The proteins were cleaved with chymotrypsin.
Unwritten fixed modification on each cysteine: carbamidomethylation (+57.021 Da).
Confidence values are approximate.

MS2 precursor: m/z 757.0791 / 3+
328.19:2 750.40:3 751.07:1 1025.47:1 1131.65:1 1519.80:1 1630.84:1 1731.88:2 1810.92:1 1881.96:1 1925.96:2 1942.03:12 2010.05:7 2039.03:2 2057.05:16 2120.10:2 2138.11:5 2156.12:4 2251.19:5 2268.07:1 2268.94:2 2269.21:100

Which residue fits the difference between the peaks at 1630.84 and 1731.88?
It works out to 101.04, which fits threonine (T) (residue mass 101.05).

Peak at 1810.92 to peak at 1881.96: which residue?
The difference is 71.04, which corresponds to alanine (A), residue mass 71.04.

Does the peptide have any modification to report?
Nope.

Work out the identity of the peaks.
2269.21  precursor+
2057.05  y18+
1942.03  y17+
2010.05  b18+
2138.11  b19+
2156.12  y19+
2120.10  b19-H2O+
2039.03  y18-H2O+
1731.88  y15+
328.19  b3+
1630.84  y14+
751.07  precursor-H2O+++
1881.96  b17+
1519.80  b13+
1810.92  b16+
1025.47  y9+
1131.65  b10+

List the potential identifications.
  LVDPLTHQVKICDFGSAKQL, very high, 99%

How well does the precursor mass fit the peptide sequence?
Error +9.6 ppm vs. calculated m/z 757.0718.